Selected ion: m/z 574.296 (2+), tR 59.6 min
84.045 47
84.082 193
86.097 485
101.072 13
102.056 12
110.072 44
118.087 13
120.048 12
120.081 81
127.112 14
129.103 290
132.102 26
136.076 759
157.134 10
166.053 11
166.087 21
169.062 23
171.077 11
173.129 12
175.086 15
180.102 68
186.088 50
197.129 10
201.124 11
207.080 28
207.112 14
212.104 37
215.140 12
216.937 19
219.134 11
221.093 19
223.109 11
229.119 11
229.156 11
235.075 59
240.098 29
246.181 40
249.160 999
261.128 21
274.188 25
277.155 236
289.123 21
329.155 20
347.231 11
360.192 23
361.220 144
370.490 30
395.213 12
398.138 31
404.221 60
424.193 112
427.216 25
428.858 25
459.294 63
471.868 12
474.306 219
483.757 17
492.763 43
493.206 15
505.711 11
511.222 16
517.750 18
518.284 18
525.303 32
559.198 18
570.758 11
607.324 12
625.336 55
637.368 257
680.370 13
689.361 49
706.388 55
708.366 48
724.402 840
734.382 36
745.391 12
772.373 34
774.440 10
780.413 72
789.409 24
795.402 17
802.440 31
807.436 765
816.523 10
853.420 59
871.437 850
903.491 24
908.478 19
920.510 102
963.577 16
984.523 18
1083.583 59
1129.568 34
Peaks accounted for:
y1+ +V: 118.09
y2+ +R: 274.19
y3+ +S: 361.22
y4+ +I: 474.31
y5+ +Y: 637.37
y6+ +S: 724.40
y7+ +M[Oxidation]: 871.44
y8+ +I: 984.52
y8++: 492.76
b2+ +YI: 277.16
b3+ +M[Oxidation]: 424.19
b4+ +S: 511.22
y6-H2O+: 706.39
y7-CH4SO+: 807.44
y7-H2O+: 853.42
y7-H2O++: 427.22
y8-H2O++: 483.76
b3-CH4SO+: 360.19
a2+: 249.16
int IS-CO: 173.13
int IS: 201.12
int M[Oxidation]S-CO: 207.08
int M[Oxidation]S: 235.08
int IM[Oxidation]: 261.13
int M[Oxidation]SY: 398.14
imm L/I: 86.10
imm Y: 136.08
Suggested sequence: YIM[Oxidation]SYISRV (0.99)
Calculated monoisotopic mass: 1146.5743 Da; Explained intensity: 73%; Bond coverage: 8 of 8; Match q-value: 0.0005; Organism: Homo sapiens

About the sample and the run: Species of origin: Homo sapiens. Recorded for this sample: extract: MHC class I immunoprecipitated peptides. No enzymatic digestion preceded the measurement of these peptides. What were the spectra measured on? orbitrap.